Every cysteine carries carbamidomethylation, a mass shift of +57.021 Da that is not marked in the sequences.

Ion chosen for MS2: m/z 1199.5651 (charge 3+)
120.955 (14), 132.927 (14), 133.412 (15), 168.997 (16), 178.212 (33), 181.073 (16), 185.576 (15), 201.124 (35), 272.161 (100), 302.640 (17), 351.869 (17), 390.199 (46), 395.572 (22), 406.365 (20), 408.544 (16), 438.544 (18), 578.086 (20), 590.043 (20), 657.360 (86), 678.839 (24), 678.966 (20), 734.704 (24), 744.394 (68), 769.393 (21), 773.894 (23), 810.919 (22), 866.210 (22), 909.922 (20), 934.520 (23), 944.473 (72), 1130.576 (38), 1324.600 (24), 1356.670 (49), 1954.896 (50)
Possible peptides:
1. SIAIPLGVTTSDTSYSDMAAGSDPESVEASPAVNEK, tentative
Neutral mass: 3595.673 Da
Peaks accounted for: 201.12 = b2; 272.16 = b3; 390.20 = y3; 657.36 = y6; 678.84 = y13(2+); 744.39 = y7; 944.47 = y9; 1130.58 = y11; 1356.67 = y13

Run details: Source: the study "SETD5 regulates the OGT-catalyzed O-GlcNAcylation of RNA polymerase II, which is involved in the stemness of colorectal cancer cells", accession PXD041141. Material from Homo sapiens was analysed. Sample details: strain: HEK293T; material: cells, anti-FLAG immunoprecipitate (SETD5 gel band); genotype: Flag-SETD5 and OGT overexpression; treatment: Thiamet-G (OGA inhibitor); extract: anti-FLAG immunoprecipitation, in-gel tryptic digest. Digestion protease: trypsin. For these measurements the instrument was Orbitrap Fusion Lumos and fragmentation was done by HCD.